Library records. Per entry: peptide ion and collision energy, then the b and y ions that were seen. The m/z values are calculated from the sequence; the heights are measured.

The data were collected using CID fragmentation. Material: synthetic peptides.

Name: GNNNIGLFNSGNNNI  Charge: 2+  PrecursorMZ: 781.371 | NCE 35
246.1448, 1.6 [y2] | 286.1146, 1.0 [b3] | 360.1878, 2.5 [y3] | 400.1575, 7.3 [b4] | 474.2307, 1.5 [y4] |
513.2416, 48.2 [b5] | 531.2521, 3.9 [y5] | 570.2631, 5.7 [b6] | 618.2842, 24.2 [y6] | 683.3471, 38.9 [b7] |
732.3271, 48.3 [y7] | 830.4155, 23.6 [b8] | 879.3955, 77.9 [y8] | 944.4584, 16.0 [b9] | 992.4796, 11.7 [y9] |
1031.4905, 11.3 [b10] | 1049.5011, 100.0 [y10] | 1088.5120, 2.4 [b11] | 1162.5851, 16.8 [y11] | 1202.5549, 3.2 [b12] |
1276.6281, 3.1 [y12] | 1316.5978, 5.8 [b13] | 1390.6710, 0.3 [y13] | 1430.6407, 0.8 [b14]

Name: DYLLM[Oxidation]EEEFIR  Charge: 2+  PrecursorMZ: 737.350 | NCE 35
279.0975, 30.1 [b2] | 288.2030, 12.6 [y2] | 347.1819, 3.7 [y5(2+)] | 392.1816, 47.2 [b3] | 435.2714, 28.5 [y3] |
485.2209, 5.1 [y7(2+)] | 505.2657, 22.5 [b4] | 541.7630, 16.1 [y8(2+)] | 564.3140, 21.0 [y4] | 598.3050, 77.0 [y9(2+)] |
652.3011, 22.9 [b5] | 679.8367, 6.3 [y10(2+)] | 693.3566, 21.3 [y5] | 781.3437, 11.7 [b6] | 822.3992, 46.3 [y6] |
910.3863, 14.9 [b7] | 969.4346, 100.0 [y7] | 1039.4288, 24.9 [b8] | 1082.5187, 76.9 [y8] | 1186.4973, 20.9 [b9] |
1195.6028, 14.3 [y9] | 1299.5813, 49.7 [b10]

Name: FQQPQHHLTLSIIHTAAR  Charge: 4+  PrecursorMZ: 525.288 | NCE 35
159.1002, 0.2 [y3(2+)] | 175.1190, 1.5 [y1] | 246.1561, 1.4 [y2] | 261.1608, 0.9 [y7(3+)] | 276.1343, 26.6 [b2] |
278.1535, 4.9 [y5(2+)] | 290.1715, 0.3 [y8(3+)] | 317.1932, 2.0 [y3] | 327.8662, 0.5 [y9(3+)] | 334.6956, 2.1 [y6(2+)] |
361.5487, 1.3 [y10(3+)] | 383.6852, 1.8 [b6(2+)] | 391.2376, 0.6 [y7(2+)] | 399.2434, 1.7 [y11(3+)] | 404.1928, 13.0 [b3] |
418.2408, 14.6 [y4] | 434.7536, 2.2 [y8(2+)] | 444.9297, 5.7 [y12(3+)] | 452.2146, 10.7 [b7(2+)] | 477.5895, 1.1 [b12(3+)] |
490.6160, 7.3 [y13(3+)] | 491.2956, 3.9 [y9(2+)] | 501.2456, 4.0 [b4] | 508.7567, 12.3 [b8(2+)] | 515.2842, 3.6 [b13(3+)] |
541.8195, 6.5 [y10(2+)] | 555.2997, 13.9 [y5] | 560.9705, 15.1 [b14(3+)] | 565.6531, 100.0 [y15(3+)] | 594.6530, 5.1 [b15(3+)] |
598.3615, 5.3 [y11(2+)] | 608.3394, 8.6 [y16(3+)] | 618.3321, 1.6 [b16(3+)] | 629.3042, 2.8 [b5] | 642.0111, 2.4 [b17(3+)] |
651.0255, 6.5 [y17(3+)] | 659.3386, 5.2 [b11(2+)] | 666.8909, 6.2 [y12(2+)] | 668.3839, 5.3 [y6] | 715.8806, 3.3 [b12(2+)] |
735.4204, 4.9 [y13(2+)] | 766.3631, 1.6 [b6] | 772.4226, 8.4 [b13(2+)] | 781.4679, 1.3 [y7] | 799.4497, 3.1 [y14(2+)] |
847.9761, 0.8 [y15(2+)] | 868.4999, 1.5 [y8] | 891.4759, 0.3 [b15(2+)] | 903.4220, 2.2 [b7] | 962.5131, 0.1 [b17(2+)] |
981.5840, 0.4 [y9] | 1082.6317, 0.7 [y10] | 1195.7157, 0.2 [y11] | 1317.6698, 0.1 [b11]

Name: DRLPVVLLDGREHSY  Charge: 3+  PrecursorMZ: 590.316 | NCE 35
182.0812, 2.3 [y1] | 241.6397, 0.3 [b4(2+)] | 269.1132, 11.5 [y2] | 272.1353, 1.1 [b2] | 291.1739, 0.5 [b5(2+)] |
340.7081, 4.4 [b6(2+)] | 374.6723, 16.2 [y6(2+)] | 385.2194, 2.1 [b3] | 397.2502, 15.3 [b7(2+)] | 406.1721, 1.7 [y3] |
432.1858, 2.8 [y7(2+)] | 453.7922, 4.1 [b8(2+)] | 482.2722, 1.5 [b4] | 488.7278, 6.3 [y8(2+)] | 511.3057, 1.7 [b9(2+)] |
535.2147, 1.2 [y4] | 545.2698, 6.7 [y9(2+)] | 581.3406, 13.7 [b5] | 617.8669, 6.1 [b11(2+)] | 644.3383, 0.2 [y11(2+)] |
680.4090, 42.7 [b6] | 682.3882, 18.7 [b12(2+)] | 691.3158, 1.8 [y5] | 692.8646, 2.5 [y12(2+)] | 748.3373, 13.1 [y6] |
749.4066, 9.5 [y13(2+)] | 750.9177, 100.0 [b13(2+)] | 793.4930, 29.0 [b7] | 794.4337, 17.5 [b14(2+)] | 827.4572, 0.3 [y14(2+)] |
863.3642, 29.0 [y7] | 906.5771, 2.7 [b8] | 976.4483, 13.0 [y8] | 1021.6041, 15.4 [b9] | 1078.6255, 0.2 [b10] |
1089.5323, 2.9 [y9] | 1188.6007, 0.4 [y10] | 1234.7267, 0.1 [b11] | 1287.6692, 0.1 [y11]

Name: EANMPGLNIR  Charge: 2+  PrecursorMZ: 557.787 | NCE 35
175.1190, 1.0 [y1] | 201.0870, 0.5 [b2] | 286.6794, 0.3 [y5(2+)] | 288.2030, 2.4 [y2] | 315.1299, 8.7 [b3] |
335.2057, 3.1 [y6(2+)] | 400.7260, 2.2 [y7(2+)] | 402.2459, 7.3 [y3] | 446.1704, 14.5 [b4] | 457.7475, 3.5 [y8(2+)] |
493.2660, 0.3 [y9(2+)] | 515.3300, 1.1 [y4] | 543.2231, 0.7 [b5] | 572.3515, 3.3 [y5] | 600.2446, 0.1 [b6] |
669.4042, 100.0 [y6] | 713.3287, 1.4 [b7] | 800.4447, 4.7 [y7] | 827.3716, 0.4 [b8] | 914.4877, 3.0 [y8] |
940.4557, 0.7 [b9] | 985.5248, 0.4 [y9]

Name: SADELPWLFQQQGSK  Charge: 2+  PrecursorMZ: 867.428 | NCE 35
274.1034, 1.1 [b3] | 291.1663, 1.1 [y3] | 403.1460, 3.1 [b4] | 419.2249, 1.2 [y4] | 468.2509, 0.1 [y8(2+)] |
516.2300, 12.5 [b5] | 547.2834, 4.0 [y5] | 561.2905, 0.3 [y9(2+)] | 609.8170, 9.6 [y10(2+)] | 613.2828, 0.7 [b6] |
666.3589, 4.8 [y11(2+)] | 675.3420, 11.9 [y6] | 730.8802, 1.2 [y12(2+)] | 788.3937, 2.4 [y13(2+)] | 799.3621, 5.5 [b7] |
822.4105, 22.2 [y7] | 823.9123, 2.9 [y14(2+)] | 912.4462, 11.7 [b8] | 935.4945, 10.8 [y8] | 1059.5145, 10.7 [b9] |
1121.5739, 4.2 [y9] | 1187.5731, 5.1 [b10] | 1218.6266, 100.0 [y10] | 1315.6317, 3.0 [b11] | 1331.7107, 3.3 [y11] |
1443.6903, 3.8 [b12] | 1460.7533, 0.4 [y12] | 1500.7118, 1.1 [b13] | 1575.7802, 0.1 [y13] | 1587.7438, 1.9 [b14] |
1646.8173, 0.1 [y14]

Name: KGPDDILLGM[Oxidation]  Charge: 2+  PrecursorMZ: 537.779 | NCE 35
166.0532, 11.6 [y1] | 186.1237, 0.3 [b2] | 223.0747, 50.0 [y2] | 257.1188, 0.1 [b5(2+)] | 283.1765, 0.1 [b3] |
336.1588, 36.6 [y3] | 370.2029, 0.2 [b7(2+)] | 398.2034, 3.0 [b4] | 426.7449, 0.6 [b8(2+)] | 449.2428, 15.8 [y4] |
455.2556, 2.2 [b9(2+)] | 513.2303, 3.7 [b5] | 562.3269, 3.3 [y5] | 626.3144, 15.3 [b6] | 677.3538, 1.2 [y6] |
739.3985, 54.2 [b7] | 792.3808, 0.2 [y7] | 852.4825, 100.0 [b8] | 889.4335, 0.6 [y8] | 909.5040, 28.8 [b9] |
946.4550, 0.3 [y9]

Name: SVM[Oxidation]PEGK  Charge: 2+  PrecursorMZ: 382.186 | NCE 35
147.1128, 1.0 [y1] | 187.1077, 28.5 [b2] | 204.1343, 7.4 [y2] | 289.1361, 15.5 [y5(2+)] | 333.1768, 0.4 [y3] |
334.1431, 17.5 [b3] | 338.6703, 3.4 [y6(2+)] | 430.2296, 46.8 [y4] | 431.1959, 5.6 [b4] | 560.2385, 6.0 [b5] |
577.2650, 100.0 [y5] | 617.2599, 0.8 [b6] | 676.3334, 0.2 [y6]

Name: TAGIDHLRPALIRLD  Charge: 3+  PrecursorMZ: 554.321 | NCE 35
173.0921, 2.8 [b2] | 202.1186, 0.2 [y3(2+)] | 230.1135, 2.6 [b3] | 247.1288, 0.4 [y2] | 298.1454, 0.5 [b6(2+)] |
315.2027, 2.5 [y5(2+)] | 343.1976, 1.4 [b4] | 350.7213, 0.4 [y6(2+)] | 399.2476, 2.7 [y7(2+)] | 403.2299, 1.1 [y3] |
432.7379, 8.7 [b8(2+)] | 458.2245, 2.9 [b5] | 477.2982, 6.8 [y8(2+)] | 481.2643, 1.1 [b9(2+)] | 516.3140, 4.6 [y4] |
516.7829, 3.2 [b10(2+)] | 533.8402, 10.8 [y9(2+)] | 573.3250, 0.8 [b11(2+)] | 595.2834, 1.5 [b6] | 602.3697, 27.2 [y10(2+)] |
629.3981, 1.7 [y5] | 659.8831, 19.9 [y11(2+)] | 700.4352, 1.9 [y6] | 707.9175, 3.0 [b13(2+)] | 708.3675, 2.4 [b7] |
716.4252, 9.5 [y12(2+)] | 744.9359, 100.0 [y13(2+)] | 764.4595, 6.5 [b14(2+)] | 780.4545, 7.8 [y14(2+)] | 797.4880, 6.1 [y7] |
864.4686, 1.1 [b8] | 961.5214, 0.2 [b9]